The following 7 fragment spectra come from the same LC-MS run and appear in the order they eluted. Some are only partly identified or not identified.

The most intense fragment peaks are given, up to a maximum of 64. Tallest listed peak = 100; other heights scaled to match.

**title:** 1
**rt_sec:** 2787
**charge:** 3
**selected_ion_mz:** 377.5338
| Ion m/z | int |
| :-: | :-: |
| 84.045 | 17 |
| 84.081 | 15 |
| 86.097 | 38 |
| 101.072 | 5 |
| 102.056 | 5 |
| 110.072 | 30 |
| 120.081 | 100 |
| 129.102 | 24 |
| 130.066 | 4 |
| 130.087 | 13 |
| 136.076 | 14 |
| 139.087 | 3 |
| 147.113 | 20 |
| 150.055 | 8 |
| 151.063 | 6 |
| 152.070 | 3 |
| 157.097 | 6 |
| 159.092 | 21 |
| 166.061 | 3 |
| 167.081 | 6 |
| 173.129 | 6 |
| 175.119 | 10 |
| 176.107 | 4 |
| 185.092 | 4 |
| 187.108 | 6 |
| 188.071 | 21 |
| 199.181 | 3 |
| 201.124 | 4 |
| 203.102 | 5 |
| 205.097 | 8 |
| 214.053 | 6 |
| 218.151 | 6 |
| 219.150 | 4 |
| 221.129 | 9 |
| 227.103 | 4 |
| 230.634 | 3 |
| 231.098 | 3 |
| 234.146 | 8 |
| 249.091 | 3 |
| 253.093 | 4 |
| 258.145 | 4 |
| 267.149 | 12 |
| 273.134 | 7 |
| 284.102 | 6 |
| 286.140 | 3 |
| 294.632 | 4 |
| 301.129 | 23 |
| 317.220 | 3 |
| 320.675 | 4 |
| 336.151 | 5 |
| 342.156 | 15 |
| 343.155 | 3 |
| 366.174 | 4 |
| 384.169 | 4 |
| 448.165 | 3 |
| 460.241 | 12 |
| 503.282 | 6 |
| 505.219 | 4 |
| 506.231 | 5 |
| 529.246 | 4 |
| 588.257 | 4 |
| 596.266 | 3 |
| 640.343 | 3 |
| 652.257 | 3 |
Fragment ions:
y1 +K	147.11
y2 +A	218.15
y3 +V	317.22
y5 +AD	503.28
b5	529.25
y1-H2O	129.10
y1-NH3	130.09
y2-NH3	201.12
imm(K-NH3)	84.08
Rank 1: K[Carboxymethyl]PGMGVADVAK [40%] / none of these [60%]

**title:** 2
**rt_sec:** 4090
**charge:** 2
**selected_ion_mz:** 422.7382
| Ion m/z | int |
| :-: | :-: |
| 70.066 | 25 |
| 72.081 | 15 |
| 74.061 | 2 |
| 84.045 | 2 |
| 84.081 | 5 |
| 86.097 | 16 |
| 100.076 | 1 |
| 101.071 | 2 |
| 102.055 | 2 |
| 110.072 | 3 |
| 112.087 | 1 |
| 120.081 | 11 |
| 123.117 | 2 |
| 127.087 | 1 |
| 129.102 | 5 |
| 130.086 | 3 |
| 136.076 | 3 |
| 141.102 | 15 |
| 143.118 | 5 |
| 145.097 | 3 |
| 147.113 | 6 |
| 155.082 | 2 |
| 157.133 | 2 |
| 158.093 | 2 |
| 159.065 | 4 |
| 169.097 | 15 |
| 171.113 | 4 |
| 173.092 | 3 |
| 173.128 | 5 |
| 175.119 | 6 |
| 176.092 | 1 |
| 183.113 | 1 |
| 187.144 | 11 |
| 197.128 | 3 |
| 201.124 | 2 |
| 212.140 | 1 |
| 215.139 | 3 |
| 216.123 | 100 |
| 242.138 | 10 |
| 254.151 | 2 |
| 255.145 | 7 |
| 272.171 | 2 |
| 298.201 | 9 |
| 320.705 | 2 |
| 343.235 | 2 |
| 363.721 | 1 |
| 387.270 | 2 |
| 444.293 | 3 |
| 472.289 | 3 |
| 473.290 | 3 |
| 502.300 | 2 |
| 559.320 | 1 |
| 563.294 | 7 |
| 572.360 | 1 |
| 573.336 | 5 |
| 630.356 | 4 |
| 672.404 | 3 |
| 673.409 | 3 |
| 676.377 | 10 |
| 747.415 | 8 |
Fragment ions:
y1 +R	175.12
y2 +P	272.17
y5 +GSF	563.29
y6 +L	676.38
y7 +A	747.42
b2 +PA	169.10
y1-NH3	158.09
y2-NH3	255.15
a2	141.10
imm(P)	70.07
imm(L/I)	86.10
imm(R-NH3)	112.09
imm(F)	120.08
Rank 1: PALGSFPR [98%]
PTMs: none
Backbone bonds with an ion: 5 of 7
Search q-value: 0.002

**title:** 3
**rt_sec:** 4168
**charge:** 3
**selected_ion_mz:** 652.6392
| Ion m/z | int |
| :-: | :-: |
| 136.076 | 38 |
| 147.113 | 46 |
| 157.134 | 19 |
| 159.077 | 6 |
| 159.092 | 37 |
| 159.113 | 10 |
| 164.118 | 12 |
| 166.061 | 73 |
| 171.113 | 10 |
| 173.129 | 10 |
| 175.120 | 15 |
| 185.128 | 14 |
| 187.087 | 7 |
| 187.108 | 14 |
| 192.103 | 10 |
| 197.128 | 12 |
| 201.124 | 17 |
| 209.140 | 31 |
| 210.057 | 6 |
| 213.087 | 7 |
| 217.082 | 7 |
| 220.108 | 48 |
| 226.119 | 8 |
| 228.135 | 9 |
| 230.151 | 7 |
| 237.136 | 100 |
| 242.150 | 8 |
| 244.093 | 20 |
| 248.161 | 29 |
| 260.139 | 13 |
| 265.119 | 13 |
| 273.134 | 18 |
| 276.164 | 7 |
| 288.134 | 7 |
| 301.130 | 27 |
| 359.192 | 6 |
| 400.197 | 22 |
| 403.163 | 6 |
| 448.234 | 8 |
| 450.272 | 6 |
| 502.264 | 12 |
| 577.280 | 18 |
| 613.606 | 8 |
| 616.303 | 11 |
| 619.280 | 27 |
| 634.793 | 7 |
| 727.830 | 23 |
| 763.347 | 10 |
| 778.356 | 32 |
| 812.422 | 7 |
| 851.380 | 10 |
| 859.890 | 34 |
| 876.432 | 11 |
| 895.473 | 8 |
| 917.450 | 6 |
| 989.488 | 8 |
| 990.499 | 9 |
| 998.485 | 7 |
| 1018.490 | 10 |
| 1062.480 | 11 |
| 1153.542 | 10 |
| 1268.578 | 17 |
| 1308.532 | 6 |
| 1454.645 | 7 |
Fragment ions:
y1 +K	147.11
y2 +T	248.16
y7	895.47
y7++	448.23
y9 +EE	1153.54
y9++	577.28
y10 +D	1268.58
y10++	634.79
y11 +W	1454.65
y11++	727.83
y12++ +T	778.36
y13++ +Y	859.89
y14+++ +H	619.28
b2 +VH	237.14
b3 +Y	400.20
y2-H2O	230.15
y3-NH3	359.19
y13-NH3++	851.38
a2	209.14
internal ES	217.08
internal TW-CO	260.14
internal YT	265.12
internal HY-CO	273.13
internal TW	288.13
internal HY	301.13
internal TWD	403.16
imm(Y)	136.08
imm(W)	159.09
Rank 1: VHYTWDEESREFQTK at M+1 [99%]
PTMs: none
Backbone bonds with an ion: 9 of 14
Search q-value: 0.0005

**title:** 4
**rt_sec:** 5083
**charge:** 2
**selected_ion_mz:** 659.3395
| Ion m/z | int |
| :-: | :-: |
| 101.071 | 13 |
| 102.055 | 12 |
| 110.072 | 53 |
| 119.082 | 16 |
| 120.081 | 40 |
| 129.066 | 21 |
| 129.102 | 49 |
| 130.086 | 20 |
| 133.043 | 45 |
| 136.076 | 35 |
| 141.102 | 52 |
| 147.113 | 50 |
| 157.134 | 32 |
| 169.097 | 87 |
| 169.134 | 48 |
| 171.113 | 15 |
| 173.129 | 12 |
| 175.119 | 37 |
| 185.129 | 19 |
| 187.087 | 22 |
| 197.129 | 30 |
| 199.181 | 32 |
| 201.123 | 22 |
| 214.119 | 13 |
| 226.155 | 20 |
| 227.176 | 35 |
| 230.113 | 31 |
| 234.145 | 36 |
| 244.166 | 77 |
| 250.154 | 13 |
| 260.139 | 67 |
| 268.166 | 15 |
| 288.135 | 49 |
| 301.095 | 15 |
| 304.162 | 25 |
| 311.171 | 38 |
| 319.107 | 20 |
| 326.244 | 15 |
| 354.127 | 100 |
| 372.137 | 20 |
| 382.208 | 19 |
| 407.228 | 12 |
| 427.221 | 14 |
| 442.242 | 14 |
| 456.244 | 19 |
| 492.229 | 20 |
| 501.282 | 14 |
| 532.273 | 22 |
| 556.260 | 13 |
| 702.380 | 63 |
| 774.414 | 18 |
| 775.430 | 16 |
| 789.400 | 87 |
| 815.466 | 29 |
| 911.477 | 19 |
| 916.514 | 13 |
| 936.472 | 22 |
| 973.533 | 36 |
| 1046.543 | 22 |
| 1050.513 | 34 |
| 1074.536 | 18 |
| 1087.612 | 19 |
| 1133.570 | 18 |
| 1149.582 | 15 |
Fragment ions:
y1 +K	147.11
y2 +S	234.15
y4 +EE	492.23
y7 +PTV	789.40
y8 +F	936.47
y9 +N	1050.51
y10 +V	1149.58
b2 +AP	169.10
b3 +V	268.17
b4 +N	382.21
y1-H2O	129.10
y1-NH3	130.09
b3-H2O	250.15
a2	141.10
internal PVN	311.17
internal PTVE	427.22
internal PTVEE	556.26
imm(E)	102.06
imm(F)	120.08
Rank 1: APVNFPTVEESK [99%]
PTMs: none
Backbone bonds with an ion: 7 of 11
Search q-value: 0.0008

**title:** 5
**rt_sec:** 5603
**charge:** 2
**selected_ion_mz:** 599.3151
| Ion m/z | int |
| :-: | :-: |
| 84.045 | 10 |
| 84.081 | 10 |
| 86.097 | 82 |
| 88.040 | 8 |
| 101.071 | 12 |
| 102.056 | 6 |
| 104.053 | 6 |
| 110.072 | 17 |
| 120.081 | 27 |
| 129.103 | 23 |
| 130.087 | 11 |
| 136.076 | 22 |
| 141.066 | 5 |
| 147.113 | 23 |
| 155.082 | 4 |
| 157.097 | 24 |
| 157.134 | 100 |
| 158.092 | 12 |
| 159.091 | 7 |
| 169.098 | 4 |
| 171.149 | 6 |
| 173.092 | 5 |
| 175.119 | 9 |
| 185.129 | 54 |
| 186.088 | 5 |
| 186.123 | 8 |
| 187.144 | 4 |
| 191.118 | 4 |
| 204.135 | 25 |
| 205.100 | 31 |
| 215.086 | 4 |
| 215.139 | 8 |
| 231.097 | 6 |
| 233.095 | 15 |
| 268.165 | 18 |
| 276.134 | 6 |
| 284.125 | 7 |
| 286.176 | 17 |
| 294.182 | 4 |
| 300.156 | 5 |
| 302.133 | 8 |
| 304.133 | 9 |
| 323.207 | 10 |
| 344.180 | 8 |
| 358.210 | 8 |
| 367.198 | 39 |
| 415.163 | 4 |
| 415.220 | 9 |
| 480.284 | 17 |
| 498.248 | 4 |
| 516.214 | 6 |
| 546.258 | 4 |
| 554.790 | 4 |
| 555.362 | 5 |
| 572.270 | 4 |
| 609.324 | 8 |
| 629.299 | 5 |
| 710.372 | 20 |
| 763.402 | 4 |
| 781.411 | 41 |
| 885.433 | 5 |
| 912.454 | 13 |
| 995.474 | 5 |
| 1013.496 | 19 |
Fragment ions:
y1 +K	147.11
y2 +G	204.14
y3 +Y	367.20
y4 +L	480.28
y5 +E	609.32
y6 +T	710.37
y7 +A	781.41
y8 +M	912.45
y9 +T	1013.50
b2 +AL	185.13
b3 +T	286.18
y1-H2O	129.10
y1-NH3	130.09
y2-H2O	186.12
y7-H2O	763.40
y9-H2O++	498.25
y10-H2O++	554.79
b3-H2O	268.17
a2	157.13
internal AT-H2O	155.08
internal AT	173.09
internal LT-CO	187.14
internal TM-CO	205.10
internal TM-H2O	215.09
internal LT	215.14
internal TE	231.10
internal TM	233.10
internal ATE-H2O	284.13
internal ATE	302.13
internal TMA	304.13
internal TEL	344.18
internal ATEL	415.22
imm(E-H2O)	84.05
imm(K-NH3)	84.08
imm(L/I)	86.10
imm(E)	102.06
imm(M)	104.05
imm(Y)	136.08
Rank 1: ALTMATELYGK [99%]
PTMs: none
Backbone bonds with an ion: 9 of 10
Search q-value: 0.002

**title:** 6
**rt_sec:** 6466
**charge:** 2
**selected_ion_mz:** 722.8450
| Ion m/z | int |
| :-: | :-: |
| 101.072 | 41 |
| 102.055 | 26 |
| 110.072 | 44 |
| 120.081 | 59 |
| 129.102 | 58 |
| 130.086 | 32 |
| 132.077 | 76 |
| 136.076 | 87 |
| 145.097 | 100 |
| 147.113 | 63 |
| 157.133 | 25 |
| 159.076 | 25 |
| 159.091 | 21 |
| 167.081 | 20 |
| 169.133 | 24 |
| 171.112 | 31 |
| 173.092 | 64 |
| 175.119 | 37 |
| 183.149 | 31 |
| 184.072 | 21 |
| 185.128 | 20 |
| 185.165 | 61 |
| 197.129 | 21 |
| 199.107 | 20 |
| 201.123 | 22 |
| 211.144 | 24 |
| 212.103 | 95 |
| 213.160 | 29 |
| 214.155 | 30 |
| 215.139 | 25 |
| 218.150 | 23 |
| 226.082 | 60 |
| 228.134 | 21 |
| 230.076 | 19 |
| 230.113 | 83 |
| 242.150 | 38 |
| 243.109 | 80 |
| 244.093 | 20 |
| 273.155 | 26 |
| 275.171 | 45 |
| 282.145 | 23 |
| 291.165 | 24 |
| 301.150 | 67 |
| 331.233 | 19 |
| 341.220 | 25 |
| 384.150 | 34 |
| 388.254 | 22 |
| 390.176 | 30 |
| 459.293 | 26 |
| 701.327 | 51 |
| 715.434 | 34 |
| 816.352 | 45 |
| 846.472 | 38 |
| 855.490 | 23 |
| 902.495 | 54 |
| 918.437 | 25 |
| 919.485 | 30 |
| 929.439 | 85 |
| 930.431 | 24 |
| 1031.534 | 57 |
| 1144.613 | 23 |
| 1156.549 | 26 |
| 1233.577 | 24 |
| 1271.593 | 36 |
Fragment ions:
y1 +R	175.12
y5	701.33
y6 +D	816.35
y7 +I	929.44
y11	1271.59
b2 +TA	173.09
b5-H2O	384.15
a2	145.10
internal GGI	228.13
internal DGG	230.08
internal ADG	244.09
internal GGII	341.22
imm(E)	102.06
imm(F)	120.08
imm(Y)	136.08
Rank 1: TADGGIIDEYSFR at M+1 [99%]
PTMs: none
Backbone bonds with an ion: 5 of 12
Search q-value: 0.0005

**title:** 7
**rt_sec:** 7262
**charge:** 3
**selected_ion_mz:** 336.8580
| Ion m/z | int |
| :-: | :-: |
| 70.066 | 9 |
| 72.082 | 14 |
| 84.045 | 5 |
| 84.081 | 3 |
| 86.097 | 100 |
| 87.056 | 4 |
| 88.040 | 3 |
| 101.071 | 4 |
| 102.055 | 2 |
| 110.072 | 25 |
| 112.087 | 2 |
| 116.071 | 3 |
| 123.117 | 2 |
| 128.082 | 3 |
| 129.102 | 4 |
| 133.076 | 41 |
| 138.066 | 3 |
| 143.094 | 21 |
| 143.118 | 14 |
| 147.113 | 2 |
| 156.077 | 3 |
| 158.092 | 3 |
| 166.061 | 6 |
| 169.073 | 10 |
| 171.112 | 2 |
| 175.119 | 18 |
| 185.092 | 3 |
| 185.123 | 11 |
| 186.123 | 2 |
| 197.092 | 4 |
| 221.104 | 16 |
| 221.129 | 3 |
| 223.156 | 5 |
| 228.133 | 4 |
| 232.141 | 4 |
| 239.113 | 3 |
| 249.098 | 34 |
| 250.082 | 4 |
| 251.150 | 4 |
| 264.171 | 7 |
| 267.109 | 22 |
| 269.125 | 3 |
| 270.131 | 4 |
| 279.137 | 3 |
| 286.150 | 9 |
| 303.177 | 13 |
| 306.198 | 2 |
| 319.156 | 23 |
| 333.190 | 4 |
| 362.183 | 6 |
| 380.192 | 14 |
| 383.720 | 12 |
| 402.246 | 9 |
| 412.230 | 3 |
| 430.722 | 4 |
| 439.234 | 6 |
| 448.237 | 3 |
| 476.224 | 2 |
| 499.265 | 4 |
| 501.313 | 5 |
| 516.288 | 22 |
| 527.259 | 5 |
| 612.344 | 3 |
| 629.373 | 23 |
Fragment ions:
y1 +R	175.12
y2 +Q	303.18
y3 +V	402.25
y4 +N	516.29
y5 +I	629.37
y6++ +H	383.72
y7++ +E	448.24
b3 +IEH	380.19
y1-NH3	158.09
y2-NH3	286.15
y4-NH3	499.27
y5-NH3	612.34
y7-H2O++	439.23
b3-H2O	362.18
internal HI-CO	223.16
internal IN	228.13
internal EH-CO	239.11
internal EH-H2O	249.10
internal HI	251.15
internal EH	267.11
imm(V)	72.08
imm(E-H2O)	84.05
imm(L/I)	86.10
imm(N)	87.06
imm(Q)	101.07
imm(E)	102.06
imm(H)	110.07
imm(R-NH3)	112.09
Rank 1: IEHINVQR [99%]
PTMs: none
Backbone bonds with an ion: 7 of 7
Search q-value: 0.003

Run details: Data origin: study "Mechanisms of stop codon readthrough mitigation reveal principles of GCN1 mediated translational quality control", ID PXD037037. Organisms in this study: Caenorhabditis elegans and Homo sapiens. Proteins were digested with trypsin. MS2 spectra: HCD, acquired on Q Exactive HF.